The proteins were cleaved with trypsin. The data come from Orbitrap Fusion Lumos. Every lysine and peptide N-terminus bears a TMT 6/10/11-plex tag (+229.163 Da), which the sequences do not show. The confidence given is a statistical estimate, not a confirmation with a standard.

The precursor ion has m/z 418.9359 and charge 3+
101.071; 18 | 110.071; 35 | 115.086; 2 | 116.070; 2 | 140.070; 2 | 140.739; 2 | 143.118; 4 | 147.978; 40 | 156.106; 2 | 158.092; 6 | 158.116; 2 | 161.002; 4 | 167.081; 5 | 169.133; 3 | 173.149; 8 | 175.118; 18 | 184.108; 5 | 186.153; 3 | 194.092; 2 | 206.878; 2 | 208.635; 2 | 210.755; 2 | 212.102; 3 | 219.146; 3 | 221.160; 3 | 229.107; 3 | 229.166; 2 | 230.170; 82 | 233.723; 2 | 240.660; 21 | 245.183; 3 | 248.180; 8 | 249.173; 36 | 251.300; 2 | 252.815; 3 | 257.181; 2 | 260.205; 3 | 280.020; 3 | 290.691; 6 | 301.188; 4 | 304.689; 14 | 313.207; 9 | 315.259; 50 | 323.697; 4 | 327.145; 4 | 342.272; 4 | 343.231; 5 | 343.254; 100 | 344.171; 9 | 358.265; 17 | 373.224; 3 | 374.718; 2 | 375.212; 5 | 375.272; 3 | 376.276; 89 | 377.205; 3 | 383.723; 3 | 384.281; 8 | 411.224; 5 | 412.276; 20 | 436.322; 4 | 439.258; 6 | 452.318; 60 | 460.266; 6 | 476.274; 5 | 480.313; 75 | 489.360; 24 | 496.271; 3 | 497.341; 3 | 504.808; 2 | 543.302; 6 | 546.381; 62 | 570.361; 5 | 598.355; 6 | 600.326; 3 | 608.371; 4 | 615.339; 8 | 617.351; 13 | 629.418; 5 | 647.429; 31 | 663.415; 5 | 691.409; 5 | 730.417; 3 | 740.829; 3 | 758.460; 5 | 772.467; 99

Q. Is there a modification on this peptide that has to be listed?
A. Nope.

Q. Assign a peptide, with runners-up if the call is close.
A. IHQTGLK 99%

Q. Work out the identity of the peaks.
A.
* 101.071 = Imm-Q
* 110.071 = Imm-H
* 230.170 = intact tag
* 240.660 = b2^2+
* 245.183 = y2^2+
* 304.689 = b3^2+
* 315.259 = a1
* 343.254 = b1
* 358.265 = y1-18
* 374.718 = b5-18^2+
* 375.212 = b5-17^2+
* 376.276 = y1
* 383.723 = b5^2+
* 452.318 = a2
* 480.313 = b2
* 489.360 = y2
* 546.381 = y3
* 608.371 = b3
* 629.418 = y4-18
* 647.429 = y4
* 691.409 = b4-18
* 758.460 = y5-17